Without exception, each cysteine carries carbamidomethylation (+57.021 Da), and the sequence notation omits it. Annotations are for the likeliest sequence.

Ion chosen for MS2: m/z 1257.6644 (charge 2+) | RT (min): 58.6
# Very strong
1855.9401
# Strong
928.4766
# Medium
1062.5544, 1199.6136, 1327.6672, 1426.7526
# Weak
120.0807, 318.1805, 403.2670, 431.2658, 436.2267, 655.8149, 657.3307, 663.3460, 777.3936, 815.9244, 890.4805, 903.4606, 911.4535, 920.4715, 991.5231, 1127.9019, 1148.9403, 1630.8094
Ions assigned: 436.2267 y4, 663.3460 y6, 777.3936 y7, 890.4805 y8, 991.5231 y9, 1062.5544 y10, 1199.6136 y11, 1327.6672 y12, 1426.7526 y13, 1630.8094 y15, 815.9244 y15²⁺, 1855.9401 y17, 928.4766 y17²⁺, 318.1805 b3, 431.2658 b4, 403.2670 a4, 657.3307 int. PQGFVQ, 120.0807 Imm-F
Likeliest peptide: GLFIIDPQGFVQHATINNLGFGR (confidence 99%)
Chemical formula: C116H176N32O31 | Monoisotopic mass: 2513.3179 Da | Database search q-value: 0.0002 | Neutral mass: 2513.314 Da | Residues the ladder does not order: G1-F3, I5-D6, P7-Q8, G9-F10, N18-L19, G20-R23

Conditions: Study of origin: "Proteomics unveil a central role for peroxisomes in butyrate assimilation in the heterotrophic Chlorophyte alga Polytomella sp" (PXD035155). This sample is of Polytomella sp. SAG 198.80 origin. The peptides result from digestion with trypsin. MS instrument: Q Exactive HF.